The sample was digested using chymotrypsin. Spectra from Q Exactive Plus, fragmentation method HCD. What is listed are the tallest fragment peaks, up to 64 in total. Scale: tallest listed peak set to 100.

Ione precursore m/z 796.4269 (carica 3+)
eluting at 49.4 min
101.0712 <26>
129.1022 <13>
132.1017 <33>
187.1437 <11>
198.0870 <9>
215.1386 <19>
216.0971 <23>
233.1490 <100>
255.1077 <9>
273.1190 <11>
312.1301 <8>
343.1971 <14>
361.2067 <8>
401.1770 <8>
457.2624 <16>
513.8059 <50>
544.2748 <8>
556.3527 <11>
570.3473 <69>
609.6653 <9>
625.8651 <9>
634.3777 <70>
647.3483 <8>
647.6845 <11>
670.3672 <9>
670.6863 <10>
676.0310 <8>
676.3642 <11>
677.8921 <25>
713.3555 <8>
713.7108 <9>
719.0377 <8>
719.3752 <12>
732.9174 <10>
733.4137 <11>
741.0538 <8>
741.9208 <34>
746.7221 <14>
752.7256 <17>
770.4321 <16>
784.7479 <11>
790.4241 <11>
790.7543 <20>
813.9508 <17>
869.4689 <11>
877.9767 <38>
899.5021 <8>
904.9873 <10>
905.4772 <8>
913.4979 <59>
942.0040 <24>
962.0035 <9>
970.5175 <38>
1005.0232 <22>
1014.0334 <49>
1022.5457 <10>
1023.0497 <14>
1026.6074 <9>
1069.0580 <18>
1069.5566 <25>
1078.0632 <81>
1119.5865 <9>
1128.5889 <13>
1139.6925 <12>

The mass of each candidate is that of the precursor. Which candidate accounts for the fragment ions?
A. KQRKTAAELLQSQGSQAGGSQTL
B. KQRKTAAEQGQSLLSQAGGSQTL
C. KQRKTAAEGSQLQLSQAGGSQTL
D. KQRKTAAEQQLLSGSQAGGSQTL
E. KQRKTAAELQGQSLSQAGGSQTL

A. b and y ions matched: 20 for A, 13 for B, 13 for C, 14 for D and 16 for E.

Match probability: 0.99
Annotated peaks:
132.1017 → y1
233.1490 → y2
361.2067 → y3
457.2624 → b8++
1026.6074 → b9
513.8059 → b9++
1139.6925 → b10
570.3473 → b10++
634.3777 → b11++
677.8921 → b12++
741.9208 → b13++
770.4321 → b14++
813.9508 → b15++
877.9767 → b16++
913.4979 → b17++
942.0040 → b18++
970.5175 → b19++
1014.0334 → b20++
1078.0632 → b21++
1128.5889 → b22++
215.1386 → y2-H2O
343.1971 → y3-H2O
544.2748 → y6-H2O
625.8651 → b11-NH3++
732.9174 → b13-H2O++
733.4137 → b13-NH3++
869.4689 → b16-NH3++
904.9873 → b17-NH3++
962.0035 → b19-NH3++
1005.0232 → b20-H2O++
1069.0580 → b21-H2O++
1069.5566 → b21-NH3++
1119.5865 → b22-H2O++
790.4241 → precursor-H2O+++
790.7543 → precursor-NH3+++
198.0870 → int(QS-H2O)
216.0971 → int(QS)
255.1077 → int(SQG-H2O)
273.1190 → int(SQG)
401.1770 → int(QSQG)
101.0712 → Imm-Q